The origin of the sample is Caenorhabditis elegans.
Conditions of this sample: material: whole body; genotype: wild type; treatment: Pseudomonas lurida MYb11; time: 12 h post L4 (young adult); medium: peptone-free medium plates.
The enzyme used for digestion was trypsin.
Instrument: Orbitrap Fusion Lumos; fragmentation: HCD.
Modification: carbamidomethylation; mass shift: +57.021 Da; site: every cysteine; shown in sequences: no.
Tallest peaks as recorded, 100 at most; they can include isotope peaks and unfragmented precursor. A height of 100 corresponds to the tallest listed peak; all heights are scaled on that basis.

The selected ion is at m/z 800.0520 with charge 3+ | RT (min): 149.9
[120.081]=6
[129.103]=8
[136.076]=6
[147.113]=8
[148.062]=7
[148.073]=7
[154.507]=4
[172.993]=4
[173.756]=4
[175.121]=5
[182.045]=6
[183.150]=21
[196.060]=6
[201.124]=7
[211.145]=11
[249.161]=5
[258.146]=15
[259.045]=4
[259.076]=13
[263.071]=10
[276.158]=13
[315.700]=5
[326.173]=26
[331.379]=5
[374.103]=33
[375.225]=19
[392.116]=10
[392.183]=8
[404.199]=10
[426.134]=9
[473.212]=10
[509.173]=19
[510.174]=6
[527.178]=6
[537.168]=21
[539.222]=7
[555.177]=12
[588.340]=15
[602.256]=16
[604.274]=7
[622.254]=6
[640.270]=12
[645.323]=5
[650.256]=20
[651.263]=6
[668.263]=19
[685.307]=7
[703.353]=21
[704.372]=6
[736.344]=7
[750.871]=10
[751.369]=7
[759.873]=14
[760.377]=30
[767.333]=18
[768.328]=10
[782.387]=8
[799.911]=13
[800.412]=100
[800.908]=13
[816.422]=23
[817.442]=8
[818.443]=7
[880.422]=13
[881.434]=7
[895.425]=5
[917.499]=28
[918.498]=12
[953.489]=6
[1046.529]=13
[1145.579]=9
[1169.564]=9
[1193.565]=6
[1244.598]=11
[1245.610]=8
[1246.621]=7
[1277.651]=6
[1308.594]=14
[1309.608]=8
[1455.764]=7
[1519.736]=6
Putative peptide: EM(ox)DYIVLPIDM(ox)ETIDNVVEK
Estimated probability: 99%
Modified residues: oxidation on M2 and oxidation on M11; Chemical formula: C104H168N22O38S2; Calculated mass: 2397.1331 Da; Matched intensity: 57%; Bonds covered: 14 of 19; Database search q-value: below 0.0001; Measured neutral mass: 2397.134 Da
Marked peaks:
147.113: y1
276.158: y2
375.225: y3
588.340: y5
703.353: y6
917.499: y8
1046.529: y9
1193.565: y10
1308.594: y11
759.873: y13++
816.422: y14++
392.116: b3
555.177: b4
668.263: b5
767.333: b6
880.422: b7
129.103: y1-H2O
258.146: y2-H2O
1244.598: y11-CH4SO
750.871: y13-H2O++
259.076: b2-H2O
374.103: b3-H2O
537.168: b4-H2O
650.256: b5-H2O
640.270: a5
183.150: internal-LP-CO
211.145: internal-LP
263.071: internal-M(ox)D
326.173: internal-PID
392.183: internal-DYI
426.134: internal-M(ox)DY
473.212: internal-PIDM(ox)
539.222: internal-M(ox)DYI
136.076: immonium Y
651.263: b5-H2O M+1
751.369: y13-H2O++ M+1
918.498: y8 M+1
1245.610: y11-CH4SO M+1
1246.621: y11-CH4SO M+2
1309.608: y11 M+1